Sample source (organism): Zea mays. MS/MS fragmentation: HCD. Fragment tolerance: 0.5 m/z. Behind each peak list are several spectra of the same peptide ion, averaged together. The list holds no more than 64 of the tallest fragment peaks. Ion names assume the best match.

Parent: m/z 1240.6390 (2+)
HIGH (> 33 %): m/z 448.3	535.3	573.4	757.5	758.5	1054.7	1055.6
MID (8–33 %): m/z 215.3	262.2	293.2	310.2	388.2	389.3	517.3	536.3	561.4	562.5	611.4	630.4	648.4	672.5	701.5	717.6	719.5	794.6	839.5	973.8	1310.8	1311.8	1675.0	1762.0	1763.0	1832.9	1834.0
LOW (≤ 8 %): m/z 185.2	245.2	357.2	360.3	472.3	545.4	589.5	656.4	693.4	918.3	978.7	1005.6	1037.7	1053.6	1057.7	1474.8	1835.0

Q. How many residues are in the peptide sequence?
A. The peptide is 22 residues long.

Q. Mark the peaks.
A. [(262.2, "y2"), (448.3, "y3"), (561.4, "y4"), (757.5, "y6"), (1054.7, "y9"), (1310.8, "y12"), (656.4, "y12++"), (794.6, "y14++"), (1675.0, "y15"), (1762.0, "y16"), (1832.9, "y17"), (973.8, "y18++"), (535.3, "b4"), (648.4, "b5"), (719.5, "b6"), (245.2, "y2-NH3"), (839.5, "y7-NH3"), (1037.7, "y9-NH3"), (611.4, "y11-H2O++"), (388.2, "b3-H2O"), (517.3, "b4-H2O"), (630.4, "b5-H2O"), (701.5, "b6-H2O"), (215.3, "a2"), (536.3, "b4 13C"), (758.5, "y6 13C"), (1055.6, "y9 13C"), (1763.0, "y16 13C"), (1834.0, "y17 13C")]

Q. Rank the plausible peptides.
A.
1. ELYEIASSNYAGKPTVPVLWDK, 99%